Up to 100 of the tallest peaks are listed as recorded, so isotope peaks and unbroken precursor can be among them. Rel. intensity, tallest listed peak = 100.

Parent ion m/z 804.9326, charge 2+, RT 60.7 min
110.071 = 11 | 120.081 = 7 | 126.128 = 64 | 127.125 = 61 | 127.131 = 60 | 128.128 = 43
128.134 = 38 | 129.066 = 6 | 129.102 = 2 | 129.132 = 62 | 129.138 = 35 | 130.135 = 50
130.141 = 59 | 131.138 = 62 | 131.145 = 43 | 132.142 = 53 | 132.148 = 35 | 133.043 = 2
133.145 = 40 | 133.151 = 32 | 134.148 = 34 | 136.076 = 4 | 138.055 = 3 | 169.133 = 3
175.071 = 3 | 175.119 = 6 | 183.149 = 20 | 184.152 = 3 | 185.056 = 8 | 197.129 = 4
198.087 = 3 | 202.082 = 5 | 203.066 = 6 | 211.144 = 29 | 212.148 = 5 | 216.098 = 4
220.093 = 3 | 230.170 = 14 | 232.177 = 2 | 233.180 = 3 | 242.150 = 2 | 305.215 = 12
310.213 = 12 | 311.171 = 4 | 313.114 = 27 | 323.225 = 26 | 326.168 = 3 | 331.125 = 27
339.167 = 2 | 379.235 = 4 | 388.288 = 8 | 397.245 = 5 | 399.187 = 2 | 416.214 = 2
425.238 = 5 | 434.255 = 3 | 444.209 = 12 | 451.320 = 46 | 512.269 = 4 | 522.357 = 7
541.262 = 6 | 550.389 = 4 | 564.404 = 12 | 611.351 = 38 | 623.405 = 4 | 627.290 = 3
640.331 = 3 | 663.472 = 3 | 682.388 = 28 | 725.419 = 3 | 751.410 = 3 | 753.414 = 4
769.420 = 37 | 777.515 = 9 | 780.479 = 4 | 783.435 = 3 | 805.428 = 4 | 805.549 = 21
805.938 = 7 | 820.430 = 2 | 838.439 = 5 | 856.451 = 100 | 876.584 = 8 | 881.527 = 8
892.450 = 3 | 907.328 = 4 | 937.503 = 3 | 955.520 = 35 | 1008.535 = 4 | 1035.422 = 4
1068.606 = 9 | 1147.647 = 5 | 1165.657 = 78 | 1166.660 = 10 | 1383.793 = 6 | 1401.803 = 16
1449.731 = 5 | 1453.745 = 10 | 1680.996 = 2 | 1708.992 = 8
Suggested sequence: DSQLPLVSSAC(cam)K(tmtpro) (confident, 99%)
Molecular formula: C62[13C]7H118N16[15N]2O23S | Calculated monoisotopic mass: 1607.8513 Da | Share of listed intensity explained: 82% | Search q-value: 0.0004 | Order not fixed by the main ion series: D1-S2
Ions assigned: 126.128 reporter ion, 127.125 reporter ion, 127.131 reporter ion, 128.128 reporter ion, 128.134 reporter ion, 129.132 reporter ion, 129.138 reporter ion, 130.135 reporter ion, 130.141 reporter ion, 131.138 reporter ion, 131.145 reporter ion, 132.142 reporter ion, 132.148 reporter ion, 133.043 immonium C(cam), 133.145 reporter ion, 133.151 reporter ion, 134.148 reporter ion, 175.071 a2, 183.149 internal LP-CO, 184.152 internal LP-CO 13C, 185.056 b2-H2O, 198.087 internal SQ-H2O, 203.066 b2, 211.144 internal LP, 212.148 internal LP 13C, 216.098 internal SQ, 242.150 internal QL, 305.215 intact tag, 310.213 internal PLV, 313.114 b3-H2O, 331.125 b3, 397.245 internal PLVS, 416.214 a4, 444.209 b4, 451.320 y1, 541.262 b5, 611.351 y2, 682.388 y3, 725.419 a7, 751.410 y4-H2O, 753.414 b7, 769.420 y4, 838.439 y5-H2O, 856.451 y5, 937.503 y6-H2O, 955.520 y6, 1068.606 y7, 1147.647 y8-H2O, 1165.657 y8, 1166.660 y8 13C

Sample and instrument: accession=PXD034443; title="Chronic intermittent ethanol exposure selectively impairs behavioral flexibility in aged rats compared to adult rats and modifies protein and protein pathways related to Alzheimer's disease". Sample origin: Rattus norvegicus. Recorded for this sample: material: hippocampus; time: young adult (8 weeks old at start); tmt mix: ethanol gavage and water gavage rats; fraction: 21. Digest: trypsin. MS used: Q Exactive HF.